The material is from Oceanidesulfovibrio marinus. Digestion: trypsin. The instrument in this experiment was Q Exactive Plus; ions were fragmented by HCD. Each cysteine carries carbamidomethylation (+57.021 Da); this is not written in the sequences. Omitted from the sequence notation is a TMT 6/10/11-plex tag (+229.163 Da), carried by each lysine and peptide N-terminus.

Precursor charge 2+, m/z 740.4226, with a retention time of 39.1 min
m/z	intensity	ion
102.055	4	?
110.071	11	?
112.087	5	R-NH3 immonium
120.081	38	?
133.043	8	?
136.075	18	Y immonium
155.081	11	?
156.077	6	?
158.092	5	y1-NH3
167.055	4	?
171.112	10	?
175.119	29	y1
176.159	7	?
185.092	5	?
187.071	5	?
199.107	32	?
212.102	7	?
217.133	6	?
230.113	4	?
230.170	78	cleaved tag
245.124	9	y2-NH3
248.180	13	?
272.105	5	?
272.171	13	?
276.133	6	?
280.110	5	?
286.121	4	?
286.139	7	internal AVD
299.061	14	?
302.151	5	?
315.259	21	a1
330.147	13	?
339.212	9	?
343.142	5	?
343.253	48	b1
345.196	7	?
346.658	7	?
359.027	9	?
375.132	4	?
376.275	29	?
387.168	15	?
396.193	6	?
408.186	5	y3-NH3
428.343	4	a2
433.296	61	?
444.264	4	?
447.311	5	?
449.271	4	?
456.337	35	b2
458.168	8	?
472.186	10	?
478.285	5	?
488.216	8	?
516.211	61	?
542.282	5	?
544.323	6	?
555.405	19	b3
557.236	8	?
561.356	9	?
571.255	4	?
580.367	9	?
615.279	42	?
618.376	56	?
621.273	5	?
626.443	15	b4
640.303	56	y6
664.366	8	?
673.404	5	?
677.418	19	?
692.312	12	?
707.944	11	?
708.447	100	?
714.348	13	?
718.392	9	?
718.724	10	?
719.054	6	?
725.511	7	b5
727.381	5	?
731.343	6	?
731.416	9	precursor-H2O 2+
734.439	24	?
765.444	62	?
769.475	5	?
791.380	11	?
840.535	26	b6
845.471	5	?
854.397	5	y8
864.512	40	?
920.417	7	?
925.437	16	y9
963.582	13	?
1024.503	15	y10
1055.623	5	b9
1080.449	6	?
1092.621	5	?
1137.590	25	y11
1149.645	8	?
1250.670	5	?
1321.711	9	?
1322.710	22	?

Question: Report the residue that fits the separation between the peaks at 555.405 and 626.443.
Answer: The spacing of 71.038 matches alanine (A), whose residue mass is 71.037.

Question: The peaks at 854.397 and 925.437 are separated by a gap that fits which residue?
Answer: Difference 71.040, in line with alanine (A) (residue mass 71.037).

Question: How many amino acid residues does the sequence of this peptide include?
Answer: Number of residues: 12.

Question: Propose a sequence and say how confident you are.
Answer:
1) ILVAVDGSAYSR (99%)

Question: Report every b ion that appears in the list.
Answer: b1, b2, b3, b4, b5, b6 and b9.